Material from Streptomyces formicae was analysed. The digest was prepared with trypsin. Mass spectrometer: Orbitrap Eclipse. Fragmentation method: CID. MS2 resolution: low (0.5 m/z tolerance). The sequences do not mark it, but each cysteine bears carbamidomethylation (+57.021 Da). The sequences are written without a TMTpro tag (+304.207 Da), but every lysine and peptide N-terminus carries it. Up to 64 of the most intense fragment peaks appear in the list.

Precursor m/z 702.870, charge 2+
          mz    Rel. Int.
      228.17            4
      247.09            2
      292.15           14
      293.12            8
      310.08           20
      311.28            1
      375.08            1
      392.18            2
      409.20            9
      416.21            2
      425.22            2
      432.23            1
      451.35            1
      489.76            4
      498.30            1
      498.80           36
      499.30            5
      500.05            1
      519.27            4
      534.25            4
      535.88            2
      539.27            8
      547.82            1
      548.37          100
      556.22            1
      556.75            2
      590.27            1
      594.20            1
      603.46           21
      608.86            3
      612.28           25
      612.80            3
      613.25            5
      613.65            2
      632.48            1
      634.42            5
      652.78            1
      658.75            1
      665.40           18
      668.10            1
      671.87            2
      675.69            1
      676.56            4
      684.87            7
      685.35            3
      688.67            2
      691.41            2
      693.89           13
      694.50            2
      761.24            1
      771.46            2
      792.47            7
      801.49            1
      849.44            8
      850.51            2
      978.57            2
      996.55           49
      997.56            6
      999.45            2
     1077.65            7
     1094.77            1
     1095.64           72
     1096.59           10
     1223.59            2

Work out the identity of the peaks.
y2: 310.08
y3: 409.20
b2: 519.27
b3: 634.42
b4: 691.41
b5: 792.47
b6: 849.44
b7: 996.55
b8: 1095.64
y2-H2O: 292.15
y4-NH3: 539.27
b7-H2O: 978.57
b8-H2O: 1077.65
p-H2O++: 693.89
b6 13C: 850.51
b7 13C: 997.56
b8 13C: 1096.59

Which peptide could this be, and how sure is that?
TLDGTGFVQY
P(correct): 0.99